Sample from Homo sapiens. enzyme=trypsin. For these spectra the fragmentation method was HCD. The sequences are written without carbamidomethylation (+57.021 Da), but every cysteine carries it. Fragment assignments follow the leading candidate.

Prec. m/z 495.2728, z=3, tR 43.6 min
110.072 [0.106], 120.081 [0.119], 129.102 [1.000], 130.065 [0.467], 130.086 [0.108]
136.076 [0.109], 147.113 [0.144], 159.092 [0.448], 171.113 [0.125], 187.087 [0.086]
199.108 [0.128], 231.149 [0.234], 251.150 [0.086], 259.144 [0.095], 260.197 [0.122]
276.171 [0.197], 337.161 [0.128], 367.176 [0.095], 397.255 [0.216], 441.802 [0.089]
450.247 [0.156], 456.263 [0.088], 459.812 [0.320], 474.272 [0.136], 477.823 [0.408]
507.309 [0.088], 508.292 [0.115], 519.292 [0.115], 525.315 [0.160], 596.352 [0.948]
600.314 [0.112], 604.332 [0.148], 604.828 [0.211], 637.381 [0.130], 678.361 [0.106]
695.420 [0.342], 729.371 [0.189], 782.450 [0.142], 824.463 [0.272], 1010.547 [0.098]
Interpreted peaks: 110.072 = H immonium | 120.081 = F immonium | 129.102 = y1-H2O | 130.086 = y1-NH3 | 147.113 = y1 | 159.092 = W immonium | 171.113 = b1 | 260.197 = y2 | 337.161 = int AQH | 397.255 = y3 | 450.247 = int AQHL | 508.292 = y4-NH3 | 525.315 = y4 | 596.352 = y5 | 695.420 = y6 | 782.450 = y7
First choice: [+42.0106]-KFPTWSVAQHLK
Probability: 0.99
Molecular formula: C71H106N18O17
Matched intensity: 52%
Observed mass: 1482.797 Da